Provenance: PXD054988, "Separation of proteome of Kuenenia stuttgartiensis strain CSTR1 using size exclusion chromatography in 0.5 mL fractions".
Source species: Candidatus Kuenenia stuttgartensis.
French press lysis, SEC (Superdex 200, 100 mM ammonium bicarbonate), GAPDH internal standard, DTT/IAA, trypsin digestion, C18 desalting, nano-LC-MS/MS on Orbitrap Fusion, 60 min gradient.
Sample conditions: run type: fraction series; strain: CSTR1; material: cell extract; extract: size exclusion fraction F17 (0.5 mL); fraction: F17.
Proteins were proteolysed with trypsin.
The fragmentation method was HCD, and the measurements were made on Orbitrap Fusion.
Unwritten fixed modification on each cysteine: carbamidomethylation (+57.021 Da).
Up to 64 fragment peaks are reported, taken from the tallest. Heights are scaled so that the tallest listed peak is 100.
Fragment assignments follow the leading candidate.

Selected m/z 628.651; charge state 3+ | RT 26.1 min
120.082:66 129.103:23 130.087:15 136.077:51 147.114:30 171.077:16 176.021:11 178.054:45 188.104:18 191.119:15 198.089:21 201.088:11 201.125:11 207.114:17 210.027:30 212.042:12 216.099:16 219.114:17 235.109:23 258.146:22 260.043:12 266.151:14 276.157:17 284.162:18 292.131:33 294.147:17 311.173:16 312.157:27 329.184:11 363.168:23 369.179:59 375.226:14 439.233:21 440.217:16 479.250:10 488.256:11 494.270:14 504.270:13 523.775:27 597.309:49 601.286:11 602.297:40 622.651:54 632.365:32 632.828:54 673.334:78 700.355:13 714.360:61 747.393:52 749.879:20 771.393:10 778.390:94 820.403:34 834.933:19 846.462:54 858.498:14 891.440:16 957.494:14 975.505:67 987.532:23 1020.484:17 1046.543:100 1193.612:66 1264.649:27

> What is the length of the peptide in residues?
It contains 17 residues.

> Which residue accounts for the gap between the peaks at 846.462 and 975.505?
Gap 129.043: glutamate (E), residue mass 129.043.

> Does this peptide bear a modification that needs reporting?
No reportable modification.

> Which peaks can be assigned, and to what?
147.114: y1
276.157: y2
375.226: y3
504.270: y4
632.365: y5
747.393: y6
846.462: y7
975.505: y8
488.256: y8++
1046.543: y9
523.775: y9++
1193.612: y10
597.309: y10++
1264.649: y11
632.828: y11++
714.360: y12++
749.879: y13++
778.390: y14++
834.933: y15++
216.099: b2
329.184: b3
129.103: y1-H2O
130.087: y1-NH3
258.146: y2-H2O
957.494: y8-H2O
479.250: y8-H2O++
198.089: b2-H2O
311.173: b3-H2O
312.157: b3-NH3
369.179: b4-NH3
439.233: b5-H2O
440.217: b5-NH3
602.297: b6-H2O
673.334: b7-H2O
820.403: b8-H2O
891.440: b9-H2O
1020.484: b10-H2O
188.104: a2
622.651: precursor-H2O+++
191.119: int. AF-CO
201.088: int. AE
201.125: int. SI
207.114: int. AY-CO
219.114: int. AF
235.109: int. AY
292.131: int. GAY
363.168: int. GAYA
120.082: imm(F)
136.077: imm(Y)

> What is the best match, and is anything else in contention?
QSIGAYAFAEVDKEVEK (prob. 99%)

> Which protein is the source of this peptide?
LL-diaminopimelate aminotransferase (dapC, Q1Q3U7, Kuenenia stuttgartiensis), residues 10 to 26.

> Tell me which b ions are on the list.
b2 and b3.